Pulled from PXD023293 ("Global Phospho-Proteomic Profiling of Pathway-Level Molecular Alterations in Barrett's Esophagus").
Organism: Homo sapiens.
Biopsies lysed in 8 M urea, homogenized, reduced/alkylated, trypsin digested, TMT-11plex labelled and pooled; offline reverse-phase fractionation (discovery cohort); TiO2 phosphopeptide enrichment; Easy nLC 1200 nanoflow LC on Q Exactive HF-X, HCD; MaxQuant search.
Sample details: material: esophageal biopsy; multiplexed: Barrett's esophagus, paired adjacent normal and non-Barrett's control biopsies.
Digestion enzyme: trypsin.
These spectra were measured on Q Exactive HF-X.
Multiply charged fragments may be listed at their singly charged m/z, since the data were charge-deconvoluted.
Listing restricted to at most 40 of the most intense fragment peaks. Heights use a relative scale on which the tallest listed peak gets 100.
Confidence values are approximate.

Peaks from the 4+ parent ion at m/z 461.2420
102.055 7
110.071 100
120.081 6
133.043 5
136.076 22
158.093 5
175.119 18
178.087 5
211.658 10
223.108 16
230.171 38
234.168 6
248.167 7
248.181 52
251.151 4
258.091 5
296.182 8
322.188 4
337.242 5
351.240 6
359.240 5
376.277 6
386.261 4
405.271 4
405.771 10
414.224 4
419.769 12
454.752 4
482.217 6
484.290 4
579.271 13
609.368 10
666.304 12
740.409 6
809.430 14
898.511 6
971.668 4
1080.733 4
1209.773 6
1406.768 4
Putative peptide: HK[TMT6plex]NMSVHLSPC[Carbamidomethyl]FR
Probability: 99%
Molecular formula: C77[13C]4H129N24[15N]O20S2; Mass error: -0.1 ppm; Matched intensity: 58%; Protein's organism: Homo sapiens; Precursor neutral mass: 1840.939 Da
Labelled peaks: 110.071 immonium H | 120.081 immonium F | 133.043 immonium C(cam) | 158.093 y1-NH3 | 175.119 y1 | 230.171 intact tag | 248.167 b2^2+ | 251.151 internal HL | 258.091 internal PC[Carbamidomethyl] | 296.182 b3-H2O^2+ | 322.188 y2 | 414.224 b5^2+ | 454.752 b6-H2O^2+ | 482.217 y3 | 579.271 y4 | 609.368 b3 | 666.304 y5 | 740.409 b4 | 809.430 b5-H2O